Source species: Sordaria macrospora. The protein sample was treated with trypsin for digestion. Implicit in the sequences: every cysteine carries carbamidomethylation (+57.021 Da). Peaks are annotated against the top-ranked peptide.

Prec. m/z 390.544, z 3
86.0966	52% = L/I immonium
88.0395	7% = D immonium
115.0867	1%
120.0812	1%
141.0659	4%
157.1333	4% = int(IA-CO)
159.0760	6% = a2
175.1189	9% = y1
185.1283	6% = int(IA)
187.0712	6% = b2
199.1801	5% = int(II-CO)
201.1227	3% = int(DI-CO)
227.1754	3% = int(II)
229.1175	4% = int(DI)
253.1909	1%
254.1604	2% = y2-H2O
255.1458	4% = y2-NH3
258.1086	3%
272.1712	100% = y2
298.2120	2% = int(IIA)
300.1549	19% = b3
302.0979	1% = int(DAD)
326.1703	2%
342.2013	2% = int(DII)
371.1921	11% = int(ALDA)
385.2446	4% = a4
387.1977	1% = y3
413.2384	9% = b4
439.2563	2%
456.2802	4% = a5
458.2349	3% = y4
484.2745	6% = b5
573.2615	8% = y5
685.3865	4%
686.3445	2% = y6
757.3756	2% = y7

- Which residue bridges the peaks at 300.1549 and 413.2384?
  The spacing of 113.0835 matches leucine or isoleucine (L/I), whose residue mass is 113.0841.

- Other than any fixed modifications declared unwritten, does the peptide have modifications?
  No modifications to list.

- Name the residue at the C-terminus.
  It is arginine (R).

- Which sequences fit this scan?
    ADIIALDADPR, probability 0.99

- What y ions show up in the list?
  y1, y2, y3, y4, y5, y6 and y7.